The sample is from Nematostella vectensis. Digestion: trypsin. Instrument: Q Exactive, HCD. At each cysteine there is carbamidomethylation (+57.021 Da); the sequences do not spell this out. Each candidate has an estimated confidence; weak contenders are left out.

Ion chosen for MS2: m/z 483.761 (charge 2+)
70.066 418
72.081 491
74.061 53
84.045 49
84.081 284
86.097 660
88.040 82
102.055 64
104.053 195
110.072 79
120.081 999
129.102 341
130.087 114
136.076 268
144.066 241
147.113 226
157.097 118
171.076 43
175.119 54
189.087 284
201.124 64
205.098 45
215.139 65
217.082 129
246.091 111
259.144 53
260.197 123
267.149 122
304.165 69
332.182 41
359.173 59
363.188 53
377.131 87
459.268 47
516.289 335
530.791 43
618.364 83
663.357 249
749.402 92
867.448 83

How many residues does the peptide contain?
It has 9 residues.

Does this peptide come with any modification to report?
No modifications to list.

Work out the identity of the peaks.
imm. V (72.081); imm. L/I (86.097); imm. F (120.081); a2+ (129.102); b2+ (157.097); y1+ (175.119); int. GF (205.098); b3+ (304.165); y6++ (332.182); y4+ (459.268); y5+ (516.289); y6+ (663.357); y8+ (867.448)

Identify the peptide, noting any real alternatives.
VGFFGGNIR (confidence 0.99)